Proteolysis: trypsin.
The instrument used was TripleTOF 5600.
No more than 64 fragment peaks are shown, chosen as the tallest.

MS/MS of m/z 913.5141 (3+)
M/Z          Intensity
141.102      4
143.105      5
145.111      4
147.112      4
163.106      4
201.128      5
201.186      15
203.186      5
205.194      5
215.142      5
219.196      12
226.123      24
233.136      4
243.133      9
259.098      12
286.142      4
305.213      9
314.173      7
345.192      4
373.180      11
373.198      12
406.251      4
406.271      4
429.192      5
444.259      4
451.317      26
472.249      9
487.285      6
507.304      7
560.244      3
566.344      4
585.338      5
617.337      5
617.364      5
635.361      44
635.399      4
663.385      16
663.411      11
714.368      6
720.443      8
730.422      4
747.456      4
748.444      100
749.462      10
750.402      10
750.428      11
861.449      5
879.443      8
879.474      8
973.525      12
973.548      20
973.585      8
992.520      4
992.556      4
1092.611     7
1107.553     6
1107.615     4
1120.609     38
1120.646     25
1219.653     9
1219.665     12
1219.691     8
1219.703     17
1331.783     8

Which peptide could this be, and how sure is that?
1. [+304.2054]-TTQIPQFVLEAVDIESPDK[+304.2054], probability 0.99

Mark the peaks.
m/z 748.44: b4
m/z 635.36: b3
m/z 451.32: y1
m/z 1120.65: b7
m/z 973.55: b6
m/z 1219.70: b8
m/z 750.43: y4
m/z 663.41: y3
m/z 305.21: whole tag
m/z 243.13: int. LE
m/z 879.47: y5
m/z 507.30: b2
m/z 314.17: int. LEA
m/z 861.45: y5-H2O
m/z 617.36: b3-H2O
m/z 585.34: int. PQFVL
m/z 566.34: y2
m/z 992.56: y6
m/z 1107.62: y17-H2O++

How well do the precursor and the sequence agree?
The theoretical m/z is 913.5073, which gives an error of +7.5 ppm.

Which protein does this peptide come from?
RNA helicase (Ahy_B07g086463, A0A444YA51), residues 91 to 109 (shared; other genes: 1).

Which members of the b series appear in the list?
b2, b3, b4, b6, b7 and b8.

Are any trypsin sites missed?
Count: 0.